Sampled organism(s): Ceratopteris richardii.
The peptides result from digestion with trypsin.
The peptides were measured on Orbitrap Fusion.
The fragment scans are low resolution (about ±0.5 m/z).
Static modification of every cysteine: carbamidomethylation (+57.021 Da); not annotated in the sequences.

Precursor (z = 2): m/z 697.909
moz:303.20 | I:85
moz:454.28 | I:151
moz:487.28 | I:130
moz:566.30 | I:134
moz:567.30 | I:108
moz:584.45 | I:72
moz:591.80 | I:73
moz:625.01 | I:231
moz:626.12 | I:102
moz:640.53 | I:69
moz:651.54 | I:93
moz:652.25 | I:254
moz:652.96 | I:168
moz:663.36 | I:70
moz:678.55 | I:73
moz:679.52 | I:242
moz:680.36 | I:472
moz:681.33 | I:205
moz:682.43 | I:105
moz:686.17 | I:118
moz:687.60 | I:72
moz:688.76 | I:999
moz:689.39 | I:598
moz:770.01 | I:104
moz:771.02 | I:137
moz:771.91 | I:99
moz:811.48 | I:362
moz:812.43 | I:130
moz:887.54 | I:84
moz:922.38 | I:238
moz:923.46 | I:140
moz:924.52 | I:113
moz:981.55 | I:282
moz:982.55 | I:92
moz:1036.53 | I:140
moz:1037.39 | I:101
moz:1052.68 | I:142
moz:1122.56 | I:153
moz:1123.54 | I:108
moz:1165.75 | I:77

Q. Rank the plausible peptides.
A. QTLAGLNPIAIQR
Confidence: 99%

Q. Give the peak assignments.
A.
- y2, 303.20
- b5-NH3, 454.28
- y4, 487.28
- b6-H2O, 566.30
- b6, 584.45
- y12-H2O++, 625.01
- b7-H2O or y6-NH3, 680.36
- p-H2O++, 688.76
- y7, 811.48
- y7 isotope, 812.43
- y8, 924.52
- y9, 981.55
- y9 isotope, 982.55
- y10, 1052.68
- y11, 1165.75

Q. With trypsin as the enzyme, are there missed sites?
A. No.

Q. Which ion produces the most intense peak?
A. Ion p-H2O++ is the peak at m/z 688.76: the whole peptide after loss of water.

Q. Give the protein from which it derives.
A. Lipoxygenase (KP509_04G085300, A0A8T2V210), residues 472 to 484.

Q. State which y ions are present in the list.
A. y2, y4, y7, y8, y9, y10 and y11.